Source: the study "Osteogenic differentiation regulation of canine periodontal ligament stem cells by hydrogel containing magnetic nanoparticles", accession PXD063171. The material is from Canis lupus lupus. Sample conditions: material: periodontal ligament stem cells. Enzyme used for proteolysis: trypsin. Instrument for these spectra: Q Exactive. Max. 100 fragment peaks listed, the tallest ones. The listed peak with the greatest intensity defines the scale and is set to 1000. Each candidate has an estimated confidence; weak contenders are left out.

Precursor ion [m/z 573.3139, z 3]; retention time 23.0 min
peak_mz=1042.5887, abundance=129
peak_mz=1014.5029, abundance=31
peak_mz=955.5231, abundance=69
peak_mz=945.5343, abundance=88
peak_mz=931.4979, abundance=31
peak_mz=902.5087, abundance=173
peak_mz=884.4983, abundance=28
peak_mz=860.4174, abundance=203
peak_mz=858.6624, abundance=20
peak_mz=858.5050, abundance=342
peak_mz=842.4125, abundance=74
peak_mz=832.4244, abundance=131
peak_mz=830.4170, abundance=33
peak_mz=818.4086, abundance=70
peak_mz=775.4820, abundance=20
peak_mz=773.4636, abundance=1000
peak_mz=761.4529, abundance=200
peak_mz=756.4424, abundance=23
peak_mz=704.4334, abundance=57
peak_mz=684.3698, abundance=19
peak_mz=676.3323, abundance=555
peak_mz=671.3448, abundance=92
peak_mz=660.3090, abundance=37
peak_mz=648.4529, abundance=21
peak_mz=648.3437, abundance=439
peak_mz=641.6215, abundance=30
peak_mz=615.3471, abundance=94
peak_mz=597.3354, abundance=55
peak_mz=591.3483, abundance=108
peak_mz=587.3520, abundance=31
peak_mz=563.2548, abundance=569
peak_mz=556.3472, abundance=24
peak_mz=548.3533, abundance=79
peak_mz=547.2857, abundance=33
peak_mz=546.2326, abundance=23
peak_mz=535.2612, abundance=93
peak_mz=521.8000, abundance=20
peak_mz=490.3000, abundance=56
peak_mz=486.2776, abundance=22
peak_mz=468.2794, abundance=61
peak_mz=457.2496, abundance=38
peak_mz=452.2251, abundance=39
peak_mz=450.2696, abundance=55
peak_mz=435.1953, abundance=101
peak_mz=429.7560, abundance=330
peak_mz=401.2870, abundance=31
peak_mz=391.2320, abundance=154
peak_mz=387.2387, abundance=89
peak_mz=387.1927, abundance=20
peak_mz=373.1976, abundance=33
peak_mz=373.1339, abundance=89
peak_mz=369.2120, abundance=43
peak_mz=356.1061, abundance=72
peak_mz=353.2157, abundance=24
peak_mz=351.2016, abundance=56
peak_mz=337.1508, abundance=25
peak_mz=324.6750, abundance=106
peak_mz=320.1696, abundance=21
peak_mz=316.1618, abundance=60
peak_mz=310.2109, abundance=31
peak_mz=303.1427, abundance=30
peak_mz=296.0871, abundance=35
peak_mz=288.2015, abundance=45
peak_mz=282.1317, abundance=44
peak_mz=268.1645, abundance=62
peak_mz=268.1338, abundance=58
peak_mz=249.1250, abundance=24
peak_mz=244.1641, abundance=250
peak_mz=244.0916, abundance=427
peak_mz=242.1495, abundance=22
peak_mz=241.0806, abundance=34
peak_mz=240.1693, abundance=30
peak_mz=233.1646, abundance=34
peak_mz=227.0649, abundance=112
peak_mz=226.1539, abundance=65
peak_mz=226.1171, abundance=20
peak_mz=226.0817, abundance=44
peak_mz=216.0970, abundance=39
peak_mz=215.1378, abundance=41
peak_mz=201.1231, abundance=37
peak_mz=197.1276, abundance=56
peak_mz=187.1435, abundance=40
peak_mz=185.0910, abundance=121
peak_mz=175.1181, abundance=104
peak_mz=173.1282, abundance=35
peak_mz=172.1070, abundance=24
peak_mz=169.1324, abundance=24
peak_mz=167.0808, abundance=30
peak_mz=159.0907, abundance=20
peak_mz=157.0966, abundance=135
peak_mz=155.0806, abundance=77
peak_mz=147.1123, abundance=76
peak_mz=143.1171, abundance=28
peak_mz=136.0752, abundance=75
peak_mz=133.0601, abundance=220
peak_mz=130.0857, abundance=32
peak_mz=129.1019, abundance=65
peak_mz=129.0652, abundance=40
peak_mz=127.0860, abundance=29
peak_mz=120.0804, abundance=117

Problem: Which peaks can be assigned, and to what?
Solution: {"147.1123": "y1", "244.1641": "y2", "391.2320": "y3", "490.3000": "y4", "591.3483": "y5", "704.4334": "y6", "761.4529": "y7", "858.5050": "y8", "429.7560": "y8++", "945.5343": "y9", "1042.5887": "y10", "521.8000": "y10++", "320.1696": "b2", "435.1953": "b3", "563.2548": "b4", "282.1317": "b4++", "676.3323": "b5", "860.4174": "b7", "1014.5029": "b9", "129.1019": "y1-H2O", "130.0857": "y1-NH3", "226.1539": "y2-H2O", "303.1427": "b2-NH3", "546.2326": "b4-NH3", "842.4125": "b7-H2O", "535.2612": "a4", "648.3437": "a5", "832.4244": "a7", "268.1645": "internal PGL", "369.2120": "internal PGLT", "468.2794": "internal PGLTV", "615.3471": "internal PGLTVF", "120.0804": "imm F", "136.0752": "imm Y"}

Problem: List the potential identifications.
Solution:
1. YRDQIPSPGLTVFPK	0.99

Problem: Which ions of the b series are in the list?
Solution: b2, b3, b4, b5, b7 and b9.